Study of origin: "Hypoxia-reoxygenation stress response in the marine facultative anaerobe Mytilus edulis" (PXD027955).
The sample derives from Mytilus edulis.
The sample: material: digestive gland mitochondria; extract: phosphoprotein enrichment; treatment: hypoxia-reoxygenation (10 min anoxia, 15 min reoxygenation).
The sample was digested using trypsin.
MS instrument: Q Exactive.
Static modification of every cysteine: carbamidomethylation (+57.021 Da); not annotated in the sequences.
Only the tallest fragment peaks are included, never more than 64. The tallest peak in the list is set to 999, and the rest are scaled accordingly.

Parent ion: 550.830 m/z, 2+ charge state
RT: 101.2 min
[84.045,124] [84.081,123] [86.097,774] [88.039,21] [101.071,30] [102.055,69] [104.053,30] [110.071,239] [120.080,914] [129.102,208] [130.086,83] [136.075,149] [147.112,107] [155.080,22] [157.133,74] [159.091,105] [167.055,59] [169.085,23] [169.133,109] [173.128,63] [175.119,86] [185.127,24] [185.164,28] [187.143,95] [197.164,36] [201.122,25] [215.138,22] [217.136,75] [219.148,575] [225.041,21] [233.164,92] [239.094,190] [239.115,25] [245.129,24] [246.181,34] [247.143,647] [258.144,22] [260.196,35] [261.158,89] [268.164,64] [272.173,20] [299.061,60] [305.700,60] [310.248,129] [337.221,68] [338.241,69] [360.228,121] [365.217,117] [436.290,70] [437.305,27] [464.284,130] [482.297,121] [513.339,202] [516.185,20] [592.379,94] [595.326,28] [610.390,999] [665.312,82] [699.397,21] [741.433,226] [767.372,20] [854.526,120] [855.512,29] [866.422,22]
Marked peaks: 84.081 K-NH3 immonium, 86.097 L/I immonium, 104.053 M immonium, 120.080 F immonium, 129.102 y1-H2O, 130.086 y1-NH3, 147.112 y1, 155.080 internal-PG, 219.148 a2, 233.164 internal-FL-CO, 246.181 y2, 247.143 b2, 261.158 internal-FL, 268.164 internal-PGL, 305.700 y6²⁺, 360.228 b3, 365.217 internal-PPGL, 464.284 internal-PPGLV, 513.339 y5, 610.390 y6, 741.433 y7
Match: VFLMPPGLVK
Match confidence: 99%
Not ruled out: none in contention
Modified residues: none | Share of listed intensity explained: 67% | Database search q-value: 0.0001 | Source protein: SMP-LTD domain-containing protein (MEDL_28915, A0A8S3SA73) | Position in protein: 514-523 | Order not shown by the fragments: V1-F2, P6-L8